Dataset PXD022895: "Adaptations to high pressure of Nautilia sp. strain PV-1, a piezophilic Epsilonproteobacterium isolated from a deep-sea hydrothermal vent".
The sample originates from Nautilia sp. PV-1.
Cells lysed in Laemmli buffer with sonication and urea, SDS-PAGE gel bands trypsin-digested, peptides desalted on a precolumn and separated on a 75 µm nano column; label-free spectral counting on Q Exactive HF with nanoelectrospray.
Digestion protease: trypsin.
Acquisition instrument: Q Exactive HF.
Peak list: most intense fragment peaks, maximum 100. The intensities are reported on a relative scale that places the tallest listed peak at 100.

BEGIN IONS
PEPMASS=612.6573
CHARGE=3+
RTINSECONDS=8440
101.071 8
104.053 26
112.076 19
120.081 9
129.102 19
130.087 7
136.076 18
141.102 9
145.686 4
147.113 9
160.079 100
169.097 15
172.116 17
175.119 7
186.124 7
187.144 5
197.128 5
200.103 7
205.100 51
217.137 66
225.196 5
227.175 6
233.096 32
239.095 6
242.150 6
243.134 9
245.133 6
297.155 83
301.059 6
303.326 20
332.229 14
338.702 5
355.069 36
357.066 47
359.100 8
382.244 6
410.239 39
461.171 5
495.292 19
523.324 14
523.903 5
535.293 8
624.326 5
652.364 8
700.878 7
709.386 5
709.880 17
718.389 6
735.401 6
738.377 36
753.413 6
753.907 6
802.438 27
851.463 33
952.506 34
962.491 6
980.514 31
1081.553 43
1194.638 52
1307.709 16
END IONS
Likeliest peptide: MTPAQILETLNEYGKK [99%]
Modifications: none; Chemical formula: C81H134N20O26S; Precursor mass error: +0.1 ppm; Cleavages seen: 13 of 15; Protein: Argininosuccinate synthase (argG, B9LA09); Precursor neutral mass: 1834.950 Da; Stretches of unproven order: M1-T2, G14-K15
What each peak is: 101.07 (Q immonium), 104.05 (M immonium), 129.10 (y1-H2O), 130.09 (y1-NH3), 136.08 (Y immonium), 141.10 (internal-PA-CO), 147.11 (y1), 169.10 (internal-PA), 186.12 (internal-GK), 200.10 (internal-AQ), 205.10 (a2), 227.18 (internal-IL), 233.10 (b2), 242.15 (internal-QI), 243.13 (internal-LE), 297.16 (internal-PAQ), 332.23 (y3), 410.24 (internal-PAQI), 495.29 (y4), 523.32 (internal-PAQIL), 535.29 (y14+++), 624.33 (y5), 652.36 (internal-PAQILE), 709.39 (y12-H2O++), 709.88 (y12-NH3++), 718.39 (y12++), 738.38 (y6), 753.91 (y13++), 802.44 (y14++), 851.46 (y7), 952.51 (y8), 1081.55 (y9), 1194.64 (y10), 1307.71 (y11)